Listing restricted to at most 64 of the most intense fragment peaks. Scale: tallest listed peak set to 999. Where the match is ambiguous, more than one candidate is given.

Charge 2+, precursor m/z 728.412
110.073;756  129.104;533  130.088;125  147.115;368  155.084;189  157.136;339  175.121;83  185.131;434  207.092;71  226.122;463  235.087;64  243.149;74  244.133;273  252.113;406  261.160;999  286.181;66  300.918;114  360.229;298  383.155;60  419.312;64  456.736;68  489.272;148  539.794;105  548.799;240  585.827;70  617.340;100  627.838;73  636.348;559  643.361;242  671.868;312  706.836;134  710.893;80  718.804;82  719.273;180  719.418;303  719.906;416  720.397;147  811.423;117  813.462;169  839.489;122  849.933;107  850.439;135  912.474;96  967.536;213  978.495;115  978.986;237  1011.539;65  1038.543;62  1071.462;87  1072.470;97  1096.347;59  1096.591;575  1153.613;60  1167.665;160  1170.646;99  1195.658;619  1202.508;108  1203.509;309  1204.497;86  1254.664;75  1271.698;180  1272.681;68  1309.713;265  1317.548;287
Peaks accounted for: 147.115 (y1 +K), 261.160 (y2 +N), 360.229 (y3 +V), 489.272 (y4 +E), 617.340 (y5 +Q), 813.462 (y7 +PV), 1170.646 (y11), 585.827 (y11^2), 1271.698 (y12 +T), 636.348 (y12^2), 671.868 (y13^2 +A), 185.131 (b2 +IA), 286.181 (b3 +T), 643.361 (b7), 839.489 (b9 +PV), 1096.591 (b11 +QE), 548.799 (b11^2), 1195.658 (b12 +V), 1309.713 (b13 +N), 129.104 (y1-H2O), 130.088 (y1-NH3), 243.149 (y2-H2O), 244.133 (y2-NH3), 1153.613 (y11-NH3), 1254.664 (y12-NH3), 627.838 (y12-NH3^2), 539.794 (b11-H2O^2), 157.136 (a2), 1167.665 (a12)
Top hit: IATGSGRPVQEVNK (confidence 0.98)
Mods: none | Chemical formula: C61H106N20O21 | Calculated mass: 1454.7841 Da | Intensity explained: 56% | Bonds covered: 9 of 13 | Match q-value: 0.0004 | Observed mass: 1454.809 Da | Residues the ladder does not order: G4-R7, P8-V9

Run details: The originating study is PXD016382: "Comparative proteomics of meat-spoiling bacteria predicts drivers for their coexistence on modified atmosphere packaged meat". Recorded for this sample: material: bacterial cells; medium: meat simulation medium; time: exponential growth phase. Proteins were cut into peptides with trypsin. The mass spectrometer used was Q Exactive HF-X, with HCD as the fragmentation method.